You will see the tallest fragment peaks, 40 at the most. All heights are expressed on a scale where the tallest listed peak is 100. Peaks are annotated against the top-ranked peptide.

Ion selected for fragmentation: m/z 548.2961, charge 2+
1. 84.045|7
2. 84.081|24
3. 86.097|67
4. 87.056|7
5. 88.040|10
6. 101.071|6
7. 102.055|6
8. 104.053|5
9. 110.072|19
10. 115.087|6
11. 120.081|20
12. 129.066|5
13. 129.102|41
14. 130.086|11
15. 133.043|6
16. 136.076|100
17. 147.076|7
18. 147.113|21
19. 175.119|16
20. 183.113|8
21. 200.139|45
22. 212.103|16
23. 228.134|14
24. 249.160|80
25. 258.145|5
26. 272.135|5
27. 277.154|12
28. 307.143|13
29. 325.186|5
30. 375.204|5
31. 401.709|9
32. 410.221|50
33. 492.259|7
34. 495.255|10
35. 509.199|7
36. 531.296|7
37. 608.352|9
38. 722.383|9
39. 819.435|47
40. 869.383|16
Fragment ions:
* 84.045 = imm. Q-NH3
* 84.081 = imm. K-NH3
* 86.097 = imm. L/I
* 87.056 = imm. N
* 101.071 = imm. Q
* 129.102 = y1-H2O
* 130.086 = y1-NH3
* 136.076 = imm. Y
* 147.113 = y1
* 200.139 = int. NL-CO
* 212.103 = int. PN
* 228.134 = int. NL
* 249.160 = a2
* 258.145 = y2-NH3
* 277.154 = b2
* 325.186 = int. LPN
* 401.709 = y7-NH3++
* 410.221 = y7++
* 495.255 = y4
* 722.383 = y6
* 819.435 = y7
Call: YLPNLGYQK 99%
Modified residues: none
Formula: C52H78N12O14
Calculated mass: 1094.5760 Da
Bond coverage: 4 of 8
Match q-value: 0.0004
Species: Nematostella vectensis

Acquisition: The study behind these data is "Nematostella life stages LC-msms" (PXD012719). Biological source: Nematostella vectensis. Enzyme used for proteolysis: trypsin. Peptides were fragmented with HCD and the spectra were recorded on Q Exactive.